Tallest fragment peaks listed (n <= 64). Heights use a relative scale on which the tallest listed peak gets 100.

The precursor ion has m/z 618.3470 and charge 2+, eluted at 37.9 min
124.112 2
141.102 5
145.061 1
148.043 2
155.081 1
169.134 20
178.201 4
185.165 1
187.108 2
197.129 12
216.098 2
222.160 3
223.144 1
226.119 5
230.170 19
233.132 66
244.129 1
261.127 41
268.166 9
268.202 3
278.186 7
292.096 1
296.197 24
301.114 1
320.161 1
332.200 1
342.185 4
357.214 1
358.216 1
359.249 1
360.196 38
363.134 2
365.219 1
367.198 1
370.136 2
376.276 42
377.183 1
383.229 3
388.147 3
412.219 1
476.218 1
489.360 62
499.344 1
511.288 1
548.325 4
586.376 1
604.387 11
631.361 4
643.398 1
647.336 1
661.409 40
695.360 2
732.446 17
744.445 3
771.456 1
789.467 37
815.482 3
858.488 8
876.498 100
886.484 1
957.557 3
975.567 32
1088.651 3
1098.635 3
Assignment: ATALAIM(ox)GDK(tmt), low, 40% or other, low, 60%
Measured neutral mass: 1234.679 Da
Fragment annotation: b2-H2O = 155.081, b3-H2O = 226.119, intact tag = 230.170, b3 = 244.129, b4 = 357.214, y1-NH3 = 359.249, y1 = 376.276, y3 = 548.325, y4-CH4SO = 631.361, y4 = 695.360, y5-CH4SO = 744.445, y6-CH4SO = 815.482

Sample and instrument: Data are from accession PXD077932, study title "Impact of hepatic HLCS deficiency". Sample origin: Mus musculus. Sample conditions: run type: fraction series; material: liver; genotype: Hlcs floxed; time: 24 h fasted; tmt mix: eGFP-injected control and iCre-injected Hlcs liver knockout; fraction: 21. Enzyme used for proteolysis: trypsin. Fragment spectra were generated by HCD and measured on Orbitrap Fusion Lumos.